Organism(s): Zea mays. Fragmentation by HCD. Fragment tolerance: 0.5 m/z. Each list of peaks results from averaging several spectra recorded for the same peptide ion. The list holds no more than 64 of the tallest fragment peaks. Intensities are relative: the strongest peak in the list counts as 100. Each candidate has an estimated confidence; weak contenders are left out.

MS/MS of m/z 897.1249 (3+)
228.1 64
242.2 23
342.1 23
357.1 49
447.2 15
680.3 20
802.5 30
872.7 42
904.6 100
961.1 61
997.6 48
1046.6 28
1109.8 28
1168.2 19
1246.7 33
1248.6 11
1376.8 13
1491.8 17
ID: NLQ[+0.9840]DIIAILGM[+15.9949]DELSEDDKLTVAR (probable)
Mods: deamidation on Q3 and oxidation on M11
Elemental formula: C114H193N29O43S
Monoisotopic mass: 2688.3528 Da
Intensity explained: 66%
Bond coverage: 8 of 23
Taxon: Zea mays
Assigned peaks: 904.6 = y16 2+; 228.1 = b2; 961.1 = y17 2+; 357.1 = b3; 1246.7 = y11; 802.5 = y7; 1109.8 = y20 2+; 1046.6 = y9; 680.3 = b6-H2O